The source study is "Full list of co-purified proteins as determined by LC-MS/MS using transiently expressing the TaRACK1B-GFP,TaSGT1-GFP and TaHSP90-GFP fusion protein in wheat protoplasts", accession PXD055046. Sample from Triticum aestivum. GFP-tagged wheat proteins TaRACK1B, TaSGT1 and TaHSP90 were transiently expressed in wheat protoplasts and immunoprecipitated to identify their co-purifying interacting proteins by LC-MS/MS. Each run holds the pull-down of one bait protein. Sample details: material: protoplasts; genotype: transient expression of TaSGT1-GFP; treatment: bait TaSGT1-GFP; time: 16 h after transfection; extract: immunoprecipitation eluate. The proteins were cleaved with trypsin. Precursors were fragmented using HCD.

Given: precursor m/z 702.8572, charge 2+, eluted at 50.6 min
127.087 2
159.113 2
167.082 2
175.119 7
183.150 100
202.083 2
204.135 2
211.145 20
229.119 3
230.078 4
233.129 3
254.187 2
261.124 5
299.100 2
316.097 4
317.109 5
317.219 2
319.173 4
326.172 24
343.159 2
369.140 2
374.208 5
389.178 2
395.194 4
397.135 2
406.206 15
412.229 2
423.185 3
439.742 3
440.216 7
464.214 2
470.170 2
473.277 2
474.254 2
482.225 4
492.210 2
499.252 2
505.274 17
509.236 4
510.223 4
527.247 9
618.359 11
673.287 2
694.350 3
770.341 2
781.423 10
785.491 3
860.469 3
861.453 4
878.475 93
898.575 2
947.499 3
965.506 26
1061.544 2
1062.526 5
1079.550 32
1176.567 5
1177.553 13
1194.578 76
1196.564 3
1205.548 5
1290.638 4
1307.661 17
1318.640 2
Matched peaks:
y1: 175.119
y3: 319.173
y4: 406.206
y5: 505.274
y6: 618.359
y7: 781.423
y8: 878.475
y8²⁺: 439.742
y9: 965.506
y10: 1079.550
y11: 1194.578
y12: 1307.661
b2: 211.145
b3: 326.172
b4: 440.216
b5: 527.247
y4-NH3: 389.178
y8-H2O: 860.469
y8-NH3: 861.453
y9-H2O: 947.499
y9-H2O²⁺: 474.254
y10-H2O: 1061.544
y10-NH3: 1062.526
y11-H2O: 1176.567
y11-NH3: 1177.553
y12-NH3: 1290.638
b4-NH3: 423.185
b5-H2O: 509.236
b5-NH3: 510.223
b7-NH3: 770.341
a2: 183.150
a5: 499.252
p-NH3²⁺: 694.350
internal NS: 202.083
internal ID: 229.119
internal DN: 230.078
internal PY-CO: 233.129
internal PY: 261.124
internal DNS-H2O: 299.100
internal DNS: 317.109
internal IDN: 343.159
internal PYI: 374.208
internal PYIV: 473.277
First choice: PIDNSPYIVSGSR 0.99
Chemical formula: C61H97N17O21
Theoretical neutral mass: 1403.7045 Da
Precursor error: -3.3 ppm
Matched intensity: 91%
Bond coverage: 11 of 12
Termini: one end was not made by the enzyme
Residues whose order the peaks leave open: G11-S12